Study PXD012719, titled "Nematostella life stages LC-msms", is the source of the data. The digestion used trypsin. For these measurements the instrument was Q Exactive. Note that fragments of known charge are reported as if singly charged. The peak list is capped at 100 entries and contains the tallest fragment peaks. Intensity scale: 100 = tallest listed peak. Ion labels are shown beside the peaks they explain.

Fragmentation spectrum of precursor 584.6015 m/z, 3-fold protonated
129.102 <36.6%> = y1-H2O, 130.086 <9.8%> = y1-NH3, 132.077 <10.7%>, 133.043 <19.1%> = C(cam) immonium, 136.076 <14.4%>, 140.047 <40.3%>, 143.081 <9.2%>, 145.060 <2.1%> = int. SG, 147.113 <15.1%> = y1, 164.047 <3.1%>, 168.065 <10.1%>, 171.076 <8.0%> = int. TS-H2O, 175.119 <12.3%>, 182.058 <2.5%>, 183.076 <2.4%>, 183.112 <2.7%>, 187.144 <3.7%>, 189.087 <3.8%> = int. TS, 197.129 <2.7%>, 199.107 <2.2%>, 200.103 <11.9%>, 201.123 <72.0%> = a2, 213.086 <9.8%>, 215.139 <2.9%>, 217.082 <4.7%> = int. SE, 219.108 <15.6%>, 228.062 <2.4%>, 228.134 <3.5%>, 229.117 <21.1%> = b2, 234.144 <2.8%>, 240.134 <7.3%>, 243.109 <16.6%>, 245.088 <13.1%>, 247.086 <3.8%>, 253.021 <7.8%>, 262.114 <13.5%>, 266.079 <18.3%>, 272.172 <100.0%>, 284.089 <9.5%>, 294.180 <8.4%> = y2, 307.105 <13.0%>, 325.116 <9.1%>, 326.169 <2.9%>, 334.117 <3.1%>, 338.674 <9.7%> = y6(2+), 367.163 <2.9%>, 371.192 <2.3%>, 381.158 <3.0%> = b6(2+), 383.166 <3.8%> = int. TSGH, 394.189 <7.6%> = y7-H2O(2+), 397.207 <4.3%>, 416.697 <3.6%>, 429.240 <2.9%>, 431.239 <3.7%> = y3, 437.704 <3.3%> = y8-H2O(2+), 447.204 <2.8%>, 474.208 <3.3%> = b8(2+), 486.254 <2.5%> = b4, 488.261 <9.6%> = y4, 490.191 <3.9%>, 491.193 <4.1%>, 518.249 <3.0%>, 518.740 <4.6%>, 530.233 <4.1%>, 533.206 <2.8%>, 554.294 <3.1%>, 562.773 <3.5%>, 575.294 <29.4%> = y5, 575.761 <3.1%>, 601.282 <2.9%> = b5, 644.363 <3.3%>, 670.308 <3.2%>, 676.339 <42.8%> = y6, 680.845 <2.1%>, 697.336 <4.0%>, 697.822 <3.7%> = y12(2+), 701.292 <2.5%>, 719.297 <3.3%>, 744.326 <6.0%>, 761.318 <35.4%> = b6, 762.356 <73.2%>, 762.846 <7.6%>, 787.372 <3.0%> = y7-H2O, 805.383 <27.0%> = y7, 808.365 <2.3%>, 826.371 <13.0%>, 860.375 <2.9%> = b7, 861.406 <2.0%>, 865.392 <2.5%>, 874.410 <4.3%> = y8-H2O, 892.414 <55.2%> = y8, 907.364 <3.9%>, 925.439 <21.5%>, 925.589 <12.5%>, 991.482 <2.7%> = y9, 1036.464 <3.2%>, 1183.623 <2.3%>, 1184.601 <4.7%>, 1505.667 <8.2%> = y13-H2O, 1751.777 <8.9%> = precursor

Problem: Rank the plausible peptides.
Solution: DLEKDC(+57.02)VSETSGHFK
Confidence in the match: 99%